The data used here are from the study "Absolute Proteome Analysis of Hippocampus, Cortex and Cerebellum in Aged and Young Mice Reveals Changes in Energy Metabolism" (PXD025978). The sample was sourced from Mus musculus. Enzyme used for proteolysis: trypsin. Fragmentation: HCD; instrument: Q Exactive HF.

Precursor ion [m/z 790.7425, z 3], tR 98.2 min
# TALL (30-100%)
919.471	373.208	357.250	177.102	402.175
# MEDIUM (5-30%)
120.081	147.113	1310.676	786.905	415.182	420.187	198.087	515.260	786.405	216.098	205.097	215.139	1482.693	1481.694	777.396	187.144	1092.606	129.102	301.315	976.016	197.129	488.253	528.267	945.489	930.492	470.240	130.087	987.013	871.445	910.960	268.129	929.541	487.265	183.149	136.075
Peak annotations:
120.081	immonium F
129.102	y1-H2O
130.087	y1-NH3
136.075	immonium Y
147.113	y1
177.102	a2
187.144	int(TL-CO)
197.129	int(TL-H2O)
198.087	int(NT-H2O)
205.097	b2
215.139	int(TL)
216.098	int(NT)
357.250	y3
402.175	b4-H2O
415.182	int(PSTE)
420.187	b4
515.260	b5-H2O
528.267	int(PSTEI)
910.960	y16-NH3(2+)
919.471	y16(2+)
929.541	y8
976.016	y17(2+)
1092.606	y9
1310.676	y11
Suggested sequence: GFNTLPSTEISMYTLSRDPLK (90%)
Mods: none
Molecular formula: C105H168N26O34S
Calculated mass: 2369.1937 Da
Matched intensity: 68%
Cleavages seen: 8 of 20
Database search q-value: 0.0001
Protein match: Voltage-dependent calcium channel gamma-2 subunit (Cacng2, O88602)
Protein's organism: Mus musculus
Observed mass: 2369.206 Da